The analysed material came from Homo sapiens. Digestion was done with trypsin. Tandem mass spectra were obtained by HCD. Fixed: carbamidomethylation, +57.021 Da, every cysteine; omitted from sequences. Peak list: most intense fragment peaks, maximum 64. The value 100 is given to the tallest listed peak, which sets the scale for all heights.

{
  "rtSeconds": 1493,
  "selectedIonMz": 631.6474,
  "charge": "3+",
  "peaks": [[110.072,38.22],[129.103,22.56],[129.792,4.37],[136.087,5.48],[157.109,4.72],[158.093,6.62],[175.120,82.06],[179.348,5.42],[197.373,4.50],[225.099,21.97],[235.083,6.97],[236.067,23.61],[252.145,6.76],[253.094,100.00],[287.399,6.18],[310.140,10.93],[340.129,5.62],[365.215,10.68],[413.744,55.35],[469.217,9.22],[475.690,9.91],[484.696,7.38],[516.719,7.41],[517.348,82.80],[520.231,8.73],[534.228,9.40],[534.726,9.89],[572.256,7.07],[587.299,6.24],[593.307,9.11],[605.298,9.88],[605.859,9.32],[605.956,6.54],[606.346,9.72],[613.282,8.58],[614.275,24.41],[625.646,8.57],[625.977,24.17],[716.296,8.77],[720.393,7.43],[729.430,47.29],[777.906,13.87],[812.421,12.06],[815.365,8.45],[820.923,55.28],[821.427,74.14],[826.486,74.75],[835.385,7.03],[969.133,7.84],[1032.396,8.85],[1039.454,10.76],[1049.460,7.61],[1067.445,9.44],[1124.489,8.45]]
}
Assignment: DHSNNDREVPPDLTKR (prob. 99%)
Modifications: none; Elemental formula: C77H125N27O29; Precursor error: +3.5 ppm; Explained intensity: 77%; Bonds covered: 10 of 15; From protein: THO complex subunit 2 (THOC2, Q8NI27); Position in protein: 1484-1499; Precursor neutral mass: 1891.920 Da; Order not shown by the fragments: N5-D6, R7-E8, P11-D12, L13-K15
Identified fragments:
mz,ion
175.120,y1
517.348,y4
729.430,y6
365.215,y6^2+
826.486,y7
413.744,y7^2+
605.859,y10^2+
720.393,y12^2+
820.923,y14^2+
593.307,y15^3+
253.094,b2
340.129,b3
484.696,b8^2+
1067.445,b9
534.228,b9^2+
157.109,y1-18
158.093,y1-17
812.421,y14-17^2+
235.083,b2-18
475.690,b8-18^2+
1049.460,b9-18
225.099,a2
1039.454,a9
625.646,parent-18^3+
625.977,parent-17^3+
310.140,internal-PPD
110.072,immonium H
534.726,b9^2+ 13C
821.427,y14^2+ 13C